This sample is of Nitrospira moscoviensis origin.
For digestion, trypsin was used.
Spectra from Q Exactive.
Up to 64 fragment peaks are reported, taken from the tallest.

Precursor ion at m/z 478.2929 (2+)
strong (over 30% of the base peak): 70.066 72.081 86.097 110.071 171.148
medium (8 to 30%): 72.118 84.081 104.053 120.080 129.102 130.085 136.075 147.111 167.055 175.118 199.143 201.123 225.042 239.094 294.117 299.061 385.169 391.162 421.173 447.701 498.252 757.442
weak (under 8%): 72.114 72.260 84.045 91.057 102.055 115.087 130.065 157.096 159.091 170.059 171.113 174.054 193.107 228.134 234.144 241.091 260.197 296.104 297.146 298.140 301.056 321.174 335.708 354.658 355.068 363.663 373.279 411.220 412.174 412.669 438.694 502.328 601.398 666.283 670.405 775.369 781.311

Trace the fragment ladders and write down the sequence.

The precursor sits at m/z 478.2929 with charge 2+, so the neutral mass is 954.571 Da.

y ions, from the C-terminus, starting at water plus a proton (19.018):
y1 147.111: +128.093 = K
y2 260.197: +113.086 = L/I
y3 373.279: +113.082 = L/I
y4 502.328: +129.049 = E
y6 670.405: +168.077 = a gap that may be A + P (this step gives no order)
y7 757.442: +87.037 = S
Remainder from the last y ion to MH+: 198.14 = a mass that would fit V + V

That gives <198.14>S<168.077>ELLK; these steps do not settle the rest. I and L are not distinguished.

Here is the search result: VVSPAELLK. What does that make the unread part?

Gap 198.14 -> VV (198.137)
Gap 168.077 -> PA (168.090)
Calculated mass 954.575 Da; observed 954.571 Da.

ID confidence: 99%
Peak annotations:
* 86.097 = L/I immonium
* 72.081 = V immonium
* 171.148 = a2
* 70.066 = P immonium
* 129.102 = y1-H2O
* 84.081 = K-NH3 immonium
* 147.111 = y1
* 199.143 = b2
* 130.085 = y1-NH3
* 757.442 = y7
* 385.169 = int(SPAE)
* 335.708 = y6²⁺
* 411.220 = int(PAEL)
* 373.279 = y3
* 298.140 = int(PAE)
* 84.045 = E-H2O immonium
* 102.055 = E immonium
* 260.197 = y2
* 502.328 = y4
* 670.405 = y6